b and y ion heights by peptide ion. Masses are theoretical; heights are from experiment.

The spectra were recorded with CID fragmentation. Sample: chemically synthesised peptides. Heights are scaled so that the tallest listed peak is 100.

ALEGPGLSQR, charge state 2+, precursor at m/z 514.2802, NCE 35
175.119 4 y1
185.128 30 b2
303.178 8 y2
314.171 13 b3
329.188 16 y6++
357.698 7 y7++
371.193 14 b4
390.210 69 y3
422.220 77 y8++
468.245 2 b5
478.762 9 y9++
503.294 8 y4
525.267 3 b6
560.315 5 y5
638.351 22 b7
657.368 75 y6
714.389 100 y7
725.383 4 b8
843.432 58 y8
853.441 3 b9

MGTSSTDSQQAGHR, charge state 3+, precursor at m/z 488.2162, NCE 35
175.119 1 y1
189.069 5 b2
284.651 2 y5++
290.117 7 b3
369.199 9 y3
377.149 1 b4
392.196 15 y7++
440.236 12 y4
449.710 4 y8++
464.181 2 b5
500.234 9 y9++
543.750 32 y10++
568.295 9 y5
587.266 30 y11++
637.790 39 y12++
644.765 1 b13++
666.300 100 y13++
680.256 2 b7
783.386 2 y7

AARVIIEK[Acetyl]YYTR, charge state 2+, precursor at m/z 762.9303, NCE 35
276.167 1 y2
299.183 4 b3
312.713 1 b6++
398.251 2 b4
439.230 2 y3
462.287 2 b8++
507.766 10 y7++
511.335 21 b5
543.819 1 b9++
602.293 4 y4
624.419 4 b6
625.351 1 b10++
691.893 3 y10++
727.412 4 y11++
753.462 100 b7
772.399 13 y5
901.441 8 y6
923.567 5 b8
1014.525 32 y7
1086.631 6 b9
1127.609 11 y8
1226.678 12 y9
1249.694 5 b10
1350.742 5 b11

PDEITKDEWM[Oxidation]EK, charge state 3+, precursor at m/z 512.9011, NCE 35
212.099 1 y3++
213.087 11 b2
276.155 2 y2
342.130 10 b3
342.682 3 b6++
369.660 1 y5++
400.195 13 b7++
423.191 5 y3
427.173 9 y6++
455.214 14 b4
464.717 12 b8++
491.221 100 y7++
541.745 13 y8++
556.261 4 b5
557.756 3 b9++
598.287 25 y9++
609.270 14 y4
631.274 7 b10++
662.808 65 y10++
684.356 7 b6
695.795 6 b11++
720.322 84 y11++
738.313 10 y5
799.383 1 b7
853.340 13 y6
981.435 2 y7
1082.482 2 y8

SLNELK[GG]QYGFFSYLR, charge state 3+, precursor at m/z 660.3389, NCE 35
201.123 4 b2
226.137 3 y3++
288.203 5 y2
315.166 3 b3
343.187 6 y5++
400.219 1 b6++
416.721 7 y6++
444.209 11 b4
445.232 4 y7++
451.266 19 y3
464.248 5 b7++
526.764 13 y8++
538.298 57 y4
545.780 17 b8++
557.293 21 b5
574.291 11 b9++
590.793 17 y9++
647.825 10 b10++
685.367 64 y5
711.862 37 y10++
721.359 7 b11++
764.875 3 b12++
768.404 34 y11++
799.431 18 b6
832.435 36 y6
846.407 3 b13++
889.457 100 y7
902.949 2 b14++
927.489 12 b7
946.489 1 y14++
1052.520 13 y8
1090.553 3 b8
1147.574 4 b9
1180.579 2 y9
1294.643 2 b10

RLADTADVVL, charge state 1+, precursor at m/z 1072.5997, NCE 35
341.230 2 b3
456.257 35 b4
557.304 2 b5
628.341 3 b6
743.368 100 b7
842.437 9 b8
941.505 11 b9

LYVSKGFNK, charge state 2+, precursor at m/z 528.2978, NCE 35
261.156 2 y2
277.155 44 b2
297.174 1 y5++
376.223 7 b3
390.224 40 y7++
408.224 2 y3
463.255 6 b4
465.246 22 y4
471.756 47 y8++
591.350 2 b5
593.341 9 y5
648.372 2 b6
680.373 55 y6
779.441 100 y7
795.440 4 b7
909.483 6 b8
942.504 5 y8